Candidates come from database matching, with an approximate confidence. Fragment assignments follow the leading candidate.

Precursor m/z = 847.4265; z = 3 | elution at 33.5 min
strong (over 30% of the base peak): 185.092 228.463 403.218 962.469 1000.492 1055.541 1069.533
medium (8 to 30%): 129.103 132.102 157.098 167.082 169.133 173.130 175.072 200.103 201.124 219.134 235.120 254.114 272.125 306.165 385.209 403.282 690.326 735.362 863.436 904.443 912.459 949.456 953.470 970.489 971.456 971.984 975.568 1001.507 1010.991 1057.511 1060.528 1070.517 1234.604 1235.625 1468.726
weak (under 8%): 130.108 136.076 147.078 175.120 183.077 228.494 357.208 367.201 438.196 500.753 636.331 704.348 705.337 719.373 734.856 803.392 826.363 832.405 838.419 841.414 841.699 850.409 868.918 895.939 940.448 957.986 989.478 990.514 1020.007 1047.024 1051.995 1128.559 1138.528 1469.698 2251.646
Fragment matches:
mz,ion
132.102,y1+ +I
219.134,y2+ +S
306.165,y3+ +S
403.218,y4+ +P
200.103,b2+ +AQ
863.436,b8+
1000.492,b9+ +H
500.753,b9++
1234.604,b11+ +PH
1468.726,b13+ +PH
734.856,b13++
971.456,b18++
1020.007,b19++ +P
1069.533,b20++ +V
201.124,y2-H2O+
385.209,y4-H2O+
183.077,b2-NH3+
868.918,b16-NH3++
962.469,b18-H2O++
1010.991,b19-H2O++
1060.528,b20-H2O++
841.414,prec-H2O+++
157.098,int(SP-CO)
167.082,int(SP-H2O)
175.072,int(SS)
185.092,int(SP)
235.120,int(PH)
254.114,int(PSS-H2O)
272.125,int(PSS)
719.373,int(PHLHPH)
Leading candidate: AQTQSPHLHPHPHPSTSTPVPSSI
Estimated confidence: 90%
PTMs: none
Theoretical neutral mass: 2539.2568 Da
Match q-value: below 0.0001
Protein match: Homeobox protein Hox-A4 (HOXA4, Q00056)
Residues: 297-320
Precursor neutral mass: 2539.258 Da
Order taken from the database: A1-Q2, T3-L8, P10-H11, P12-H13, P14-T18

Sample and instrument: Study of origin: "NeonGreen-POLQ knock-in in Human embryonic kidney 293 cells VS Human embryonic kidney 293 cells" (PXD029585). Derived from Homo sapiens. Pull-down of endogenously NeonGreen-tagged DNA polymerase theta (Polθ) from nuclear extracts of HEK-293T knock-in cells to identify its binding partners, compared with the same beads incubated in extracts of untagged parental HEK cells. The study addresses how Polθ repairs DNA double-strand breaks in mitosis and interacts with homologous recombination proteins; three independent experiments were analysed. Sample details: strain: HEK-293T; material: nuclear extract; extract: mNeonGreen-Trap immunoprecipitation. The proteins had been digested by trypsin. Instrument: Orbitrap Exploris 480, HCD.